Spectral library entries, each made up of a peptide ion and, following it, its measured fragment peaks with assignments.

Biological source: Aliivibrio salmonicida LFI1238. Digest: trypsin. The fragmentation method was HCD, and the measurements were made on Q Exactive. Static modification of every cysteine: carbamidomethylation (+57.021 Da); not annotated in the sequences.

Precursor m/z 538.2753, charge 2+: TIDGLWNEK
187.144  100 <a(2)+>
86.097  34 <immonium L/I>
101.071  11
147.113  11 <y(1)+>
215.139  11 <b(2)+>
159.092  11 <immonium W>
129.102  10 <y(1)-H2O+>
88.040  9 <immonium D>
84.081  7 <immonium K-NH3>
861.409  7 <y(7)+>
136.076  6
120.081  6
130.086  6 <y(1)-NH3+>
390.198  6 <y(3)+>
143.118  5
260.197  5
142.123  4
84.045  4 <immonium E-H2O>
576.277  4 <y(4)+>
186.124  4
230.077  4
87.056  3 <immonium N>
110.072  3
173.128  3
746.381  3 <y(6)+>
299.062  3
286.139  3 <IDG internal>
185.056  3
175.119  2
102.055  2 <immonium E>
258.145  2 <y(2)-H2O+>
201.123  2 <ID-CO internal>
373.171  2 <y(3)-NH3+>
130.065  2
169.133  2
195.040  2
207.113  2
202.082  2
213.050  2
212.066  2
276.155  2 <y(2)+>
301.057  2
199.180  2
545.344  2
301.129  1 <WN internal>
330.166  1 <b(3)+>
197.128  1 <b(2)-H2O+>
141.102  1
472.218  1 <DGLW internal>
174.087  1
145.097  1
235.119  1
355.160  1
244.093  1 <NE internal>
104.053  1
229.118  1 <ID internal>
143.045  1
167.055  1
359.264  1
Match confidence: near certain, 99%

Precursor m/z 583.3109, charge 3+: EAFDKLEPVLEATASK
201.123  100
547.324  68
129.102  55 <y(1)-H2O+>
719.393  49 <y(7)+>
606.309  35 <y(6)+>
133.043  33
477.267  32 <y(5)+>
169.133  30
815.392  30 <b(7)-H2O+>
147.113  26 <y(1)+>
936.469  24
351.202  23
136.076  23
290.080  22
646.392  21
229.118  21
234.145  20 <y(2)+>
389.149  19
197.128  19
173.092  18 <a(2)+>
935.465  18
775.435  17
243.134  17
686.351  16 <b(6)-H2O+>
459.257  16 <y(5)-H2O+>
130.086  15 <y(1)-NH3+>
406.230  15 <y(4)+>
215.139  15
175.119  13
155.081  13
305.182  13 <y(3)+>
159.092  13
468.738  12
915.513  12 <y(9)+>
201.087  11 <b(2)+>
668.341  11
226.118  11 <ATA-H2O internal>
468.239  11
183.077  11 <b(2)-H2O+>
141.102  10
301.187  10
1011.515  10 <b(9)-H2O+>
183.113  10
812.388  9
244.129  9 <ATA internal>
458.260  8 <y(9)++>
818.462  8 <y(8)+>
262.085  8
298.139  8
130.065  8
244.165  7
588.299  7 <y(6)-H2O+>
833.397  7 <b(7)+>
254.150  7
233.165  7
788.391  7
314.171  7 <LEA internal>
294.181  7
633.325  7
216.134  6 <y(2)-H2O+>
672.412  6
228.134  6
284.124  6
431.235  6
Match confidence: near certain, 99%

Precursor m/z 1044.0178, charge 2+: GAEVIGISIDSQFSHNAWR
258.108  100 <b(3)+>
1447.671  92 <y(12)+>
1132.528  89 <y(9)+>
1247.555  82 <y(10)+>
357.176  73 <b(4)+>
1617.776  65 <y(14)+>
527.282  31 <b(6)+>
329.182  31 <a(4)+>
1360.639  30 <y(11)+>
272.172  27
175.119  22 <y(1)+>
770.368  22 <y(6)+>
414.198  20
1730.861  20 <y(15)+>
425.239  19
917.437  18 <y(7)+>
546.278  17 <y(4)+>
683.337  16 <y(5)+>
1560.755  15 <y(13)+>
229.118  14 <EV internal>
470.261  14 <b(5)+>
499.287  14 <a(6)+>
201.123  12 <IS internal>
428.214  11
361.198  11 <y(2)+>
432.235  11 <y(3)+>
326.171  11
353.218  11
442.266  11 <a(5)+>
809.391  11 <y(14)++>
312.155  11
1230.530  10 <y(10)-NH3+>
1430.654  10 <y(12)-NH3+>
371.192  10
1420.749  9
624.280  9 <y(10)++>
509.272  9 <b(6)-H2O+>
640.366  9 <b(7)+>
183.113  9 <IS-H2O internal>
612.372  8 <a(7)+>
315.129  8
596.303  8
724.338  8 <y(12)++>
1600.760  8 <y(14)-NH3+>
258.144  7 <GIS internal>
709.387  7 <b(8)-H2O+>
171.113  7 <IG internal>
300.155  7 <AEV internal>
865.933  7 <y(15)++>
482.260  7
311.171  7
1429.660  7 <y(12)-H2O+>
381.213  6
240.134  6 <GIS-H2O internal>
438.234  6
197.128  6
566.768  6 <y(9)++>
201.087  6 <AE internal>
270.181  6 <VIG internal>
185.165  6
539.282  6
1115.502  6 <y(9)-NH3+>
622.356  6 <b(7)-H2O+>
595.344  6
Match confidence: near certain, 99%

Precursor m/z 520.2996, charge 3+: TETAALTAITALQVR
687.414  100 <y(6)+>
586.367  54 <y(5)+>
515.330  53 <y(4)+>
175.119  43 <y(1)+>
203.103  32 <a(2)+>
299.062  31
129.102  29
120.081  25
231.098  23 <b(2)+>
402.246  22 <y(3)+>
173.092  21 <TA internal>
688.341  19
136.076  19
800.499  17 <y(7)+>
335.674  17
145.097  16 <TA-CO internal>
502.273  16
617.300  15
199.180  14
200.139  14 <QV-CO internal>
157.134  14 <AL-CO internal>
228.134  14 <QV internal>
244.129  13 <TAA internal>
670.341  12 <b(7)-H2O+>
274.187  12 <y(2)+>
242.150  12 <LQ internal>
456.209  11 <b(5)-H2O+>
197.128  11 <LT-H2O internal>
741.377  11 <b(8)-H2O+>
110.072  11
268.166  11 <ALT-H2O internal>
846.447  11
215.139  11 <LT internal>
374.214  11
143.118  10
474.219  10 <b(5)+>
207.113  9
171.149  9
227.175  9
185.165  9
628.294  9
385.171  8 <b(4)-H2O+>
569.293  8 <b(6)-H2O+>
371.193  8
286.176  8 <ALT internal>
158.093  8 <y(1)-NH3+>
652.329  8
185.128  8 <AL internal>
159.092  7
871.536  7 <y(8)+>
140.071  7
147.113  7
187.108  7
185.092  7
171.113  7
339.203  7
485.246  6
257.161  6 <y(2)-NH3+>
539.245  6
157.097  6
557.257  6
130.065  6
187.144  6 <LT-CO internal>
303.177  6
Match confidence: near certain, 99%